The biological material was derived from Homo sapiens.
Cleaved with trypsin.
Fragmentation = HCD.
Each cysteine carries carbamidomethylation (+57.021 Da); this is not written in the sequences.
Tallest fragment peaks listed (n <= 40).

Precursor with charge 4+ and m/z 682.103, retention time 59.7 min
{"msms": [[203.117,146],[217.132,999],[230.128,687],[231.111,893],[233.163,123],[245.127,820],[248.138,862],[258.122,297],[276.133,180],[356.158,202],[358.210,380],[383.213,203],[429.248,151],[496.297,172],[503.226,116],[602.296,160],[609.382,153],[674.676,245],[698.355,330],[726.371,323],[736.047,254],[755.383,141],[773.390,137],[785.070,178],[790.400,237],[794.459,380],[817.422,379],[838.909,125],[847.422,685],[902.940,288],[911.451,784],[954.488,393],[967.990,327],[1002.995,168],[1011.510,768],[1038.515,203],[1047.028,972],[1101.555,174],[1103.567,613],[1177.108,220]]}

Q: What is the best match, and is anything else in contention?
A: QFPFLASIQNQGRHFCGGALIHAR
P(correct): 99%
Other possibilities: none close

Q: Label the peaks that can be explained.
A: 217.132: internal FP-CO, 245.127: internal FP, 248.138: a2+, 258.122: b2-H2O+, 276.133: b2+, 356.158: b3-NH3+, 358.210: internal PFL, 383.213: y3+, 429.248: internal PFLA, 496.297: y4+, 503.226: b4-NH3+, 609.382: y5+, 674.676: y18+++, 698.355: y19+++, 726.371: y13++, 736.047: y20+++, 773.390: b7-H2O+, 785.070: y21+++, 790.400: y14++, 794.459: y8+, 817.422: y22+++, 838.909: y15-NH3++, 847.422: y15++, 902.940: y16-NH3++, 911.451: y16++, 954.488: y9+, 967.990: y17++, 1002.995: y18-NH3++, 1011.510: y18++, 1038.515: y19-NH3++, 1047.028: y19++, 1101.555: y10+, 1103.567: y20++, 1177.108: y21++